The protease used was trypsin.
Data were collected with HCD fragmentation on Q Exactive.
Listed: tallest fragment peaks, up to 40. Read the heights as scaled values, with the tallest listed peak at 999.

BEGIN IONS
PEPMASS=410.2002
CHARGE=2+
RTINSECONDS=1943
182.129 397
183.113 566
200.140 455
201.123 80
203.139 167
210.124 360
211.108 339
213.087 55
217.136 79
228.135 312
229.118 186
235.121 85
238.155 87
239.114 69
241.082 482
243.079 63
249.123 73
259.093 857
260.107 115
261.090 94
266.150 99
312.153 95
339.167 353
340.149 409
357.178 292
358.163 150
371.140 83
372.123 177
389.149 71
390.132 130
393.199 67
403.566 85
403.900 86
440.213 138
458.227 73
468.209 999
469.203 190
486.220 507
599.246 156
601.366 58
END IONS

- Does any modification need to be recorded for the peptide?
  No, none.

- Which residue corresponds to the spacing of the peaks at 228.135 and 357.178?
  That is a gap of 129.043, so it matches glutamate (E) (residue mass 129.043).

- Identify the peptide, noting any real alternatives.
  QVEEMLA
Estimated confidence: strong, 95%

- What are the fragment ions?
  a2	200.140
internal VE-CO	201.123
y2	203.139
b2-H2O	210.124
b2-NH3	211.108
b2	228.135
internal VE	229.118
internal EE-H2O	241.082
internal EM-H2O	243.079
internal EE	259.093
internal EM	261.090
b3-H2O	339.167
b3-NH3	340.149
b3	357.178
internal VEE	358.163
internal EEM-H2O	372.123
internal EEM	390.132
a4	458.227
b4-H2O	468.209
b4	486.220
b5-H2O	599.246

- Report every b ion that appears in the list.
  b2, b3 and b4.

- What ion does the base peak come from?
  What appears at m/z 468.209 is b4-H2O, namely the first 4 residues (QVEE), charge 1+ after loss of water.

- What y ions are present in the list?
  y2.